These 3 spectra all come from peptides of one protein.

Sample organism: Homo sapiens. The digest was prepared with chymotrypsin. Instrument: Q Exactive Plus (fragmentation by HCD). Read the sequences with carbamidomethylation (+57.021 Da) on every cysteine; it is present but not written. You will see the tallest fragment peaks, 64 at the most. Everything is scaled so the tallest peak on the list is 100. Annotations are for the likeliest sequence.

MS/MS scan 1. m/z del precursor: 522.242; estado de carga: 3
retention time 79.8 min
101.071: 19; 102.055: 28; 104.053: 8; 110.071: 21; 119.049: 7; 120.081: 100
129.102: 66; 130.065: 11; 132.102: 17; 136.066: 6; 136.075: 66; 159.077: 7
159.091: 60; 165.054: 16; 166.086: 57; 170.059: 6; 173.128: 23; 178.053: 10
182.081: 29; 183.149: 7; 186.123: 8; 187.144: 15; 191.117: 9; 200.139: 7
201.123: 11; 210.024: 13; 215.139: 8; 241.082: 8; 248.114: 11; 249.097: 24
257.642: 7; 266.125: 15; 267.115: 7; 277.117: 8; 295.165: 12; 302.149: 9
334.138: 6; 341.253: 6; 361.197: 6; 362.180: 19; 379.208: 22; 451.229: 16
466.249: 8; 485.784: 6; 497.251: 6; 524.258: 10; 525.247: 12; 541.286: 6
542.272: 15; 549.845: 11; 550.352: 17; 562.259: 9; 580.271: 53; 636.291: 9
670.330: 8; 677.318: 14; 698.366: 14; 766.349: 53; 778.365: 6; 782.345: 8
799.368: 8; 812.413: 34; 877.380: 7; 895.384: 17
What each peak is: immonium F at 120.08, immonium Y at 136.08, immonium W at 159.09, y(1) at 166.09, y(5) at 766.35, y(4) at 580.27, immonium E at 102.06, b(2)-NH3 at 249.10, b(3) at 379.21, immonium H at 110.07, a(1) at 101.07, b(3)-NH3 at 362.18, y(6) at 895.38, y(3) at 451.23, b(4) at 542.27, b(2) at 266.13, b(4)-NH3 at 525.25, b(2)-H2O at 248.11, b(4)-H2O at 524.26, y(4)-H2O at 562.26, b(6) at 799.37, y(2)-H2O at 277.12, b(6)-NH3 at 782.35, b(5) at 670.33, y(6)-H2O at 877.38, b(3)-H2O at 361.20
Top hit: QHLYQEWEREF, firm

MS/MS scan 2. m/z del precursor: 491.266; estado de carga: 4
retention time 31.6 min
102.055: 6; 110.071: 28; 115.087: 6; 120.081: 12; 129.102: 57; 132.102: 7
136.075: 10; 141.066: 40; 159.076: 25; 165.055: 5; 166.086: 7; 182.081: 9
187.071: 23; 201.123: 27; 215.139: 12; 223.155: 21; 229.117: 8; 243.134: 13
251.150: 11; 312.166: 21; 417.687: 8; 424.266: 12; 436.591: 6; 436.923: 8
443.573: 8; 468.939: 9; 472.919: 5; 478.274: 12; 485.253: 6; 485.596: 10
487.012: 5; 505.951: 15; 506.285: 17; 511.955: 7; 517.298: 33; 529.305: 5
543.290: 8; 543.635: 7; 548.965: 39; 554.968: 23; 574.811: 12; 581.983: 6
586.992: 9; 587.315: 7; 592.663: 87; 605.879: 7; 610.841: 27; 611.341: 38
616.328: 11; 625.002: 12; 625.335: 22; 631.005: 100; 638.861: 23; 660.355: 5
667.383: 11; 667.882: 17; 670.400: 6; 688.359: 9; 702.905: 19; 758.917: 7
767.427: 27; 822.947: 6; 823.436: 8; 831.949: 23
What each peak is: y(16)+++ at 631.01, y(15)+++ at 592.66, y(9)++ at 517.30, y(13)++ at 767.43, int(DL-CO) at 201.12, a(2) at 159.08, y(11)++ at 638.86, y(14)++ at 831.95, b(2) at 187.07, y(14)+++ at 554.97, y(12)++ at 702.91, int(LE) at 243.13, y(10)++ at 574.81, y(7)++ at 424.27, immonium F at 120.08, int(LE-CO) at 215.14, y(12)+++ at 468.94, int(DL) at 229.12, y(14)-NH3++ at 823.44, y(13)+++ at 511.96, y(1) at 166.09, y(13)-NH3++ at 758.92, y(14)-H2O++ at 822.95, immonium E at 102.06, prec-NH3++++ at 487.01
Top hit: ADLEEKKDADRKRAIGF, firm

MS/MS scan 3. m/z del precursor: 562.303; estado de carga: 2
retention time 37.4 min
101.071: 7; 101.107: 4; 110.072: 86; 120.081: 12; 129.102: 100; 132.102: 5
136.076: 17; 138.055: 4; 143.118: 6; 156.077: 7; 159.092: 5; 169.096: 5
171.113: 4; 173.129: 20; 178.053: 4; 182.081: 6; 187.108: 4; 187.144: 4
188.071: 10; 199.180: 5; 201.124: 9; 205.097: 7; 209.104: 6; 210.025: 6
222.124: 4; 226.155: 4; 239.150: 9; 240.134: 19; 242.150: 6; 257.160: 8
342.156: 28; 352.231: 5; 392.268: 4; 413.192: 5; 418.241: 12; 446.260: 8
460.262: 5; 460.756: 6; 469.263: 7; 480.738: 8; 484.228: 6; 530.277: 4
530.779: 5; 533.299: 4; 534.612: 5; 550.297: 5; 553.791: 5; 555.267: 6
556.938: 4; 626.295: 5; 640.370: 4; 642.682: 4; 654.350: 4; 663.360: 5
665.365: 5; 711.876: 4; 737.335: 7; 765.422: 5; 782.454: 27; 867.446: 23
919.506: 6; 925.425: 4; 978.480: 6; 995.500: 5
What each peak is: immonium H at 110.07, y(2) at 342.16, b(8) at 782.45, y(8) at 867.45, b(2)-NH3 at 240.13, b(2)-H2O at 239.15, b(2) at 257.16, y(1) at 205.10, y(7)-NH3 at 737.34, immonium Q at 101.07, y(4) at 484.23, int(AH) at 209.10, int(QL) at 242.15, y(9)-NH3 at 978.48, b(9) at 919.51, y(5) at 555.27, y(6) at 626.30, b(8)-NH3 at 765.42, b(9)++ at 460.26, prec-NH3++ at 553.79, y(9) at 995.50, y(3) at 413.19, b(3)-H2O at 352.23, immonium W at 159.09, a(1) at 101.11, b(6) at 640.37
Top hit: KQLQAAAAHW, firm

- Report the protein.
  YLP motif-containing protein 1 (YLPM1, P49750).